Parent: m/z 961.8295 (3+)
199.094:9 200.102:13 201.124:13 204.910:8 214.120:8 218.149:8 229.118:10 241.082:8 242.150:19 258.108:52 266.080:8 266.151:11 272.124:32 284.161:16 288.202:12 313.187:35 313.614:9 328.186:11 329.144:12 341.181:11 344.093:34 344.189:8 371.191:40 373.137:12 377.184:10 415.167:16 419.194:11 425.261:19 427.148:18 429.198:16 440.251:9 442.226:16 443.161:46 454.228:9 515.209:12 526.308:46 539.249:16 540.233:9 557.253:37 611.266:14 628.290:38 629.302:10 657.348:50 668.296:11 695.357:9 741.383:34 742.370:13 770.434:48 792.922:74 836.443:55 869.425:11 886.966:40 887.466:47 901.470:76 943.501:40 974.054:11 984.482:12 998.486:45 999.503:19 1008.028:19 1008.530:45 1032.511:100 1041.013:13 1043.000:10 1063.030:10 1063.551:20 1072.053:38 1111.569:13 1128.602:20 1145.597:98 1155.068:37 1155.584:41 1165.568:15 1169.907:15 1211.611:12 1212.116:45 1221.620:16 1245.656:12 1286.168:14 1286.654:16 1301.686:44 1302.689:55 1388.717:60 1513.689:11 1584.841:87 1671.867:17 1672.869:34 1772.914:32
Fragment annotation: 200.102 -> int(AQ), 242.150 -> int(LQ), 258.108 -> int(QE), 266.151 -> int(SPV-H2O), 284.161 -> int(SPV), 288.202 -> y2, 313.187 -> b3, 329.144 -> int(AQE), 341.181 -> int(PVSG), 371.191 -> int(LQE), 373.137 -> int(QED), 425.261 -> y3, 429.198 -> int(EDAL), 440.251 -> int(PVSGV), 442.226 -> b4, 526.308 -> y4, 539.249 -> b5-H2O, 540.233 -> b5-NH3, 557.253 -> b5, 611.266 -> b6-NH3, 628.290 -> b6, 657.348 -> y5, 741.383 -> b7, 770.434 -> y6, 792.922 -> y14++, 836.443 -> y15++, 869.425 -> b8, 886.966 -> y16++, 887.466 -> y16++ isotope, 901.470 -> y7, 943.501 -> y17++, 998.486 -> b9, 999.503 -> y18-NH3++, 1008.028 -> y18++, 1008.530 -> y18++ isotope, 1032.511 -> y8, 1063.551 -> y19-NH3++, 1072.053 -> y19++, 1111.569 -> b10, 1128.602 -> y20++, 1145.597 -> y9, 1155.584 -> y21-NH3++, 1221.620 -> y22++, 1286.168 -> y23++, 1301.686 -> y11, 1302.689 -> y11 isotope, 1388.717 -> y12, 1584.841 -> y14, 1671.867 -> y15, 1772.914 -> y16
Call: IAQEDALQELTSPVSGVIMMLMTHLR
Certainty: almost certain, 99%
Runners-up: none in contention
PTMs: none
Molecular formula: C124H211N33O39S3
Explained intensity: 75%
Bond coverage: 20 of 25
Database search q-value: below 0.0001
Protein: Nuclear pore complex protein Nup205 (NEMVEDRAFT_v1g137206, A7SXW2)

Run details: The sample originates from Nematostella vectensis. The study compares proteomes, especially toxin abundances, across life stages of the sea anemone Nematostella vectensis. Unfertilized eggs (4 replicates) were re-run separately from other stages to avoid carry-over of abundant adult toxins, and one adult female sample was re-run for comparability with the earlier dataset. Proteolysis: trypsin. Recorded with HCD fragmentation (instrument: Q Exactive).